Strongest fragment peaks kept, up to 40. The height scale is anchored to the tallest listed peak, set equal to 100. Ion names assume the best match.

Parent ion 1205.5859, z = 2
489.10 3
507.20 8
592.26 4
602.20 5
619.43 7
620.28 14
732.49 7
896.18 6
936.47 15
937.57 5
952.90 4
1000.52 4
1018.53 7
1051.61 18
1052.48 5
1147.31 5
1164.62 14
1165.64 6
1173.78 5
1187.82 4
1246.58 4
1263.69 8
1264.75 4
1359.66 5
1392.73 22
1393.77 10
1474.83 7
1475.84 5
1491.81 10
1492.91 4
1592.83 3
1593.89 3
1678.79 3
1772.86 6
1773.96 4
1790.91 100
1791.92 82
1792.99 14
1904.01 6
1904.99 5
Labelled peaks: 619.43 = y5, 732.49 = y6 +I, 936.47 = y8 +GF, 1051.61 = y9 +D, 1164.62 = y10 +L, 1263.69 = y11 +V, 1392.73 = y12 +E, 1491.81 = y13 +V, 1592.83 = y14 +T, 1790.91 = y16 +PT, 896.18 = y16++, 1904.01 = y17 +I, 507.20 = b4, 620.28 = b5 +I, 1018.53 = b9, 1246.58 = b11 +EV, 1359.66 = b12 +L, 1678.79 = b15 +DGF, 1772.86 = y16-H2O, 489.10 = b4-H2O, 602.20 = b5-H2O, 1000.52 = b9-H2O, 592.26 = a5, 937.57 = y8 13C, 1052.48 = y9 13C, 1165.64 = y10 13C, 1264.75 = y11 13C, 1393.77 = y12 13C, 1492.91 = y13 13C, 1593.89 = y14 13C, 1904.99 = y17 13C
First choice: M(ox)ETEIPTTVEVLDGFIDLDEK (firm, 99%)
Modifications: oxidation on M1 | Chemical formula: C105H168N22O40S | Monoisotopic mass: 2409.1509 Da | Mass error: +2.6 ppm | Explained intensity: 71% | Cleavages seen: 11 of 20 | Precursor neutral mass: 2409.157 Da | Stretches of unproven order: M1-E4, P6-T7, G14-F15, D17-K21

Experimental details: This sample is of Clostridioides difficile 050-P50-2011 origin. The study examines how Clostridioides difficile adapts to iron limitation and what role the ferric uptake regulator Fur plays, using transcriptomics, proteomics and metabolomics. Wild type and a fur mutant were grown in minimal medium with low (0.2 µM) or high (15 µM) iron and harvested in exponential phase. The sample: material: cells (cytoplasmic proteome); genotype: wild type; treatment: low iron; dose: 0.2 µM iron; time: exponential growth phase; medium: Clostridium difficile minimal medium (CDMM). Digest: trypsin. Note that the data were acquired on LTQ Orbitrap Elite with CID fragmentation. Fragment m/z values are accurate only to about 0.5.